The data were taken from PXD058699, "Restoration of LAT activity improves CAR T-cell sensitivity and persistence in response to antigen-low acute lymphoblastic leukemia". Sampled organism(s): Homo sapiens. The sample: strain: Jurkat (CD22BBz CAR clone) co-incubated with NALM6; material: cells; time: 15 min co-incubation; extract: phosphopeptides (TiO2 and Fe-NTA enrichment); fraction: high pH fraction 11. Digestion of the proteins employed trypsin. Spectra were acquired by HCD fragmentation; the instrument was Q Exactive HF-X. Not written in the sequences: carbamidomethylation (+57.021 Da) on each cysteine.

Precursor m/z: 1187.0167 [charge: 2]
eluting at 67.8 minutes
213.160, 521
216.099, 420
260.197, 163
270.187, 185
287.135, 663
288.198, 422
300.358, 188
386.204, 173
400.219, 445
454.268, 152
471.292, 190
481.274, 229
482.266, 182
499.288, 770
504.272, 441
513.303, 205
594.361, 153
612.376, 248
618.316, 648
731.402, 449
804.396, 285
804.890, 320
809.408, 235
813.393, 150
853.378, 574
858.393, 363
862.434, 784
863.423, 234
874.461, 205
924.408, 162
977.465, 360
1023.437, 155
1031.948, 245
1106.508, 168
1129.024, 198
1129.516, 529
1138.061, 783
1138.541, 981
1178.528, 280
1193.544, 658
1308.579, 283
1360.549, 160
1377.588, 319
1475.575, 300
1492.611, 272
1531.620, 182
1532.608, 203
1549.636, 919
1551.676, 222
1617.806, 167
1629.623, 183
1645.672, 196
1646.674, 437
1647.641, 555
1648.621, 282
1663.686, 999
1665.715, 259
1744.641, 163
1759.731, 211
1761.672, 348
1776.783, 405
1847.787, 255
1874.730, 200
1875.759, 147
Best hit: VLSQALNGDS[+79.9663]DSEDMLNSEHK[+4.0251]
Confidence: 0.99
Chemical formula: C92H146[2H]4N27O42PS
Error: +2.0 ppm
Cleavages seen: 14 of 20
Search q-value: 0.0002
From protein: Bromodomain and WD repeat-containing protein 1 (BRWD1, Q9NSI6)
Organism: Homo sapiens
Measured neutral mass: 2372.019 Da
Peak assignments:
y2 288.20
y4 504.27
y5 618.32
y6 731.40
y7 862.43
y8 977.47
y9 1106.51
y10 1193.54
y11 1308.58
y12 1475.58
y14 1647.64
y15 1761.67
y16 1874.73
b2 213.16
b5 499.29
b6 612.38
y2-H2O 270.19
y3-NH3 400.22
y12-H3PO4 1377.59
y13-H3PO4 1492.61
y14-H3PO4 1549.64
y14-H2O 1629.62
y15-H3PO4 1663.69
y15-NH3 1744.64
y16-H3PO4 1776.78
y17-H3PO4 1847.79
y17-H3PO4++ 924.41
y19-H3PO4++ 1031.95
b5-H2O 481.27
b5-NH3 482.27
b6-H2O 594.36
a5 471.29
int(SQ) 216.10
int(SQA) 287.14